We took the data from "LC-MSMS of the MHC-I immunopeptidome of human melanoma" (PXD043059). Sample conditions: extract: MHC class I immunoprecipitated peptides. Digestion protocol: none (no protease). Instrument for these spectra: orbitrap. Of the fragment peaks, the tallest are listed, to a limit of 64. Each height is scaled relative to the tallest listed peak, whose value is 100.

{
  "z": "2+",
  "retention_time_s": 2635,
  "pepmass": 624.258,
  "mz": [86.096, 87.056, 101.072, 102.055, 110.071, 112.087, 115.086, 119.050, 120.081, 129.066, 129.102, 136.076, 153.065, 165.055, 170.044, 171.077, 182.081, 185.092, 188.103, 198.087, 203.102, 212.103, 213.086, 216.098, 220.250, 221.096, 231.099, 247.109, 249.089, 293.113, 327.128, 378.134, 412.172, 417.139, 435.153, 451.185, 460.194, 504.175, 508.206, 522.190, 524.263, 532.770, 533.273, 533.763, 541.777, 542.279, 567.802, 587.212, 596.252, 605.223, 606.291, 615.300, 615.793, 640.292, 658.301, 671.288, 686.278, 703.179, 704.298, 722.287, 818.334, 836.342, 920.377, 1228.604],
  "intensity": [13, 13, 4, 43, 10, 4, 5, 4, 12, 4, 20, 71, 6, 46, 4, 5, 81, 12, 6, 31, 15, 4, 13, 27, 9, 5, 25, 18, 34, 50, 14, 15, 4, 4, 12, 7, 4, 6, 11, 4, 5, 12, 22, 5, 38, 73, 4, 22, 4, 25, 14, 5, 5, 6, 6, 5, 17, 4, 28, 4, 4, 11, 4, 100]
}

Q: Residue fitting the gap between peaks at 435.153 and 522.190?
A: With a residue mass of 87.032, serine (S) matches the gap of 87.037.

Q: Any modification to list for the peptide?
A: Yes. Modification list: oxidation on M1.

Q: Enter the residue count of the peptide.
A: 11 amino acid residues.

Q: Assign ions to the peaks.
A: {"87.06": "immonium N", "102.06": "immonium E", "136.08": "immonium Y", "182.08": "y1", "185.09": "b2-CH4SO", "221.10": "a2", "249.09": "b2", "293.11": "y2-H2O", "378.13": "b3", "412.17": "y3", "417.14": "b4-H2O", "435.15": "b4", "504.18": "b5-H2O", "508.21": "y4-H2O", "522.19": "b5", "605.22": "b6-H2O", "658.30": "b7-CH4SO", "704.30": "b7-H2O", "818.33": "b8-H2O", "836.34": "b8", "920.38": "b9-NH3"}

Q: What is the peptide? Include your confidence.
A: M(ox)TEGSTVNTEY 0.99

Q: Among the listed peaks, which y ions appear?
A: y1 and y3.

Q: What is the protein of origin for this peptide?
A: Testis-expressed protein 15 (TEX15, Q9BXT5), residues 1479 to 1489.